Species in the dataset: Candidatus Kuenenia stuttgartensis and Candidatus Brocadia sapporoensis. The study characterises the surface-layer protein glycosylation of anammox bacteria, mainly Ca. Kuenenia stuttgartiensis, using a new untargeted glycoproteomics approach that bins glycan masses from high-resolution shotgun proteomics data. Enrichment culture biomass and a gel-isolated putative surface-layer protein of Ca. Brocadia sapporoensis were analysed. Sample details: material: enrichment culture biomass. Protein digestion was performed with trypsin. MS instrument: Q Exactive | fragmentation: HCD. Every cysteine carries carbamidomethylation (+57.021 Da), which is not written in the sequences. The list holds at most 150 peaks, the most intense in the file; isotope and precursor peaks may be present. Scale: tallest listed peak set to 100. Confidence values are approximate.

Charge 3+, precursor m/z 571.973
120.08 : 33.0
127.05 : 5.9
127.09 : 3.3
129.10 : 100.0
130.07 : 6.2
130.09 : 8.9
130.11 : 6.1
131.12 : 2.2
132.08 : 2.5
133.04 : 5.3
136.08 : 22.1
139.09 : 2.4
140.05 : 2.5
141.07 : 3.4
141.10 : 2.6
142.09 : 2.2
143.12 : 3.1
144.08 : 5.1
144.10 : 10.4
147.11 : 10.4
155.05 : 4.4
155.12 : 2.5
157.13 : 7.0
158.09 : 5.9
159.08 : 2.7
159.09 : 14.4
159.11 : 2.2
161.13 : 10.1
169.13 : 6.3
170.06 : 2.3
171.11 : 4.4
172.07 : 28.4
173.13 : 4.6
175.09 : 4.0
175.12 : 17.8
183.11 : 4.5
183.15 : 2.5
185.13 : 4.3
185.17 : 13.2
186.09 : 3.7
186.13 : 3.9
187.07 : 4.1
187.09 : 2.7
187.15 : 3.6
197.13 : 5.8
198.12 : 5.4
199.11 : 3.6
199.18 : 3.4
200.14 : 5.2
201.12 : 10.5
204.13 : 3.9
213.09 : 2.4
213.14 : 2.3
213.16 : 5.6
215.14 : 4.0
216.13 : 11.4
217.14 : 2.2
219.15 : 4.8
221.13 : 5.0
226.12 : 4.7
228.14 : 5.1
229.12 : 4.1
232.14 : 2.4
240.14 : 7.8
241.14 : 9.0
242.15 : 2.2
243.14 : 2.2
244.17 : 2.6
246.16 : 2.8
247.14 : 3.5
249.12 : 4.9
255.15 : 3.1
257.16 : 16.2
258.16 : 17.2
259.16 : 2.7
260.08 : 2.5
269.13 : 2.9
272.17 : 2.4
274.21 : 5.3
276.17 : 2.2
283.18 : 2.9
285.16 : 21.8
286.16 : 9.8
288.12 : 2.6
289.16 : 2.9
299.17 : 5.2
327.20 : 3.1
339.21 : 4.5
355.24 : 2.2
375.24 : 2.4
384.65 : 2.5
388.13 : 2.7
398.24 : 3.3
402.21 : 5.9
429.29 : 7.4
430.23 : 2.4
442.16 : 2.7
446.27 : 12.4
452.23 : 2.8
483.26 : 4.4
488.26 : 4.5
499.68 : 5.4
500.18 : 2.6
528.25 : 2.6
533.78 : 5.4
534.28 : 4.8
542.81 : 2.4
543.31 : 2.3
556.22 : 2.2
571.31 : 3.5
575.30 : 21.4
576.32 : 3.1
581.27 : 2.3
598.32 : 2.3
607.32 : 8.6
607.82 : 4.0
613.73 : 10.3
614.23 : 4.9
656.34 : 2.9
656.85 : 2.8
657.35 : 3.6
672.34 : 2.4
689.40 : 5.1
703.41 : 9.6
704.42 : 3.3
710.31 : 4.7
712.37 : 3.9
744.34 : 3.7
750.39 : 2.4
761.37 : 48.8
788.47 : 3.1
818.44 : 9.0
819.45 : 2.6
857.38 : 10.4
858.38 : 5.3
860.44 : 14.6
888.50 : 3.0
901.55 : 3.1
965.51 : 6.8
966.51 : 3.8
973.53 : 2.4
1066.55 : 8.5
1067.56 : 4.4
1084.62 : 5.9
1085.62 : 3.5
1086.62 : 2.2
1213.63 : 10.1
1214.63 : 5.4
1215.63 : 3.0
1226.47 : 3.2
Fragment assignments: 175.12 is y(1) +R; 276.17 is y(2) +T; 375.24 is y(3) +V; 446.27 is y(4) +A; 703.41 is y(6) +KE; 818.44 is y(7) +D; 965.51 is y(8) +F; 483.26 is y(8)++; 1066.55 is y(9) +T; 533.78 is y(9)++; 1213.63 is y(10) +F; 607.32 is y(10)++; 656.85 is y(11)++ +V; 216.13 is b(2) +SK; 402.21 is b(3) +W; 158.09 is y(1)-NH3; 598.32 is y(10)-H2O++; 198.12 is b(2)-H2O; 199.11 is b(2)-NH3; 120.08 is imm F; 159.09 is imm W; 217.14 is b(2) M+1; 534.28 is y(9)++ M+1; 607.82 is y(10)++ M+1; 657.35 is y(11)++ M+1; 704.42 is y(6) M+1; 819.45 is y(7) M+1; 966.51 is y(8) M+1; 1067.56 is y(9) M+1; 1214.63 is y(10) M+1; 1215.63 is y(10) M+2
Putative peptide: SKWVFTFDKEAVTR
Match confidence: almost certain, 99%
Mods: none | Calculated mass: 1712.8886 Da | Matched intensity: 22% | Bond coverage: 11 of 13